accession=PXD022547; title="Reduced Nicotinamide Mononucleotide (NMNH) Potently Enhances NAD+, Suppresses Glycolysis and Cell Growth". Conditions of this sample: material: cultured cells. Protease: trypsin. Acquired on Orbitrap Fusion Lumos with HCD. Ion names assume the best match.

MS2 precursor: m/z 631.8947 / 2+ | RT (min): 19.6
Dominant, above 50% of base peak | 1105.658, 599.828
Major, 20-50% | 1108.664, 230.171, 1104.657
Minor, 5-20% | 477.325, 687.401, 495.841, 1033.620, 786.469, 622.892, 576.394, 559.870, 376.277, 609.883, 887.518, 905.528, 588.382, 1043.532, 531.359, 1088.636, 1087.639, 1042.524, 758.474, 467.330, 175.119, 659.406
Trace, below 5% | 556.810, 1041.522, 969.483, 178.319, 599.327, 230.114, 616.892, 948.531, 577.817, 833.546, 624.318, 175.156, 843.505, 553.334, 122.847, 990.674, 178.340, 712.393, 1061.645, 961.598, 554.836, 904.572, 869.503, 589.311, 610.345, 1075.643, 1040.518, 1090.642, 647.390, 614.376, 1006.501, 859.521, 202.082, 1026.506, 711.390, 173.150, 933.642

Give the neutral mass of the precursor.
From (m/z − 1.00728) × 2 we get 1261.775 Da.

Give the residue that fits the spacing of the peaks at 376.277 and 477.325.
Delta = 101.048; match: threonine (T) (residue mass 101.048).

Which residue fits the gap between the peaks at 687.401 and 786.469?
Peak-to-peak difference 99.068; matches valine (V), residue mass 99.068.

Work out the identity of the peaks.
b3	202.082
intact tag	230.171
y1	376.277
y4 2+	467.330
y2	477.325
y5 2+	495.841
y6 2+	531.359
y7 2+	559.870
y3	576.394
y8 2+	588.382
parent-H2O 2+	622.892
a6	659.406
b6	687.401
a7	758.474
b7	786.469
a8	859.521
b8-H2O	869.503
b8	887.518
y5	990.674

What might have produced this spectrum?
SGGAGK[TMT6plex]VTK[TMT6plex] (confidence 99%)

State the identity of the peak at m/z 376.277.
m/z 376.277 is assigned as y1, that is, the last residue (K), charge 1+.

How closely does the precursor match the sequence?
The m/z calculates to 631.8953, so the error is -0.9 ppm.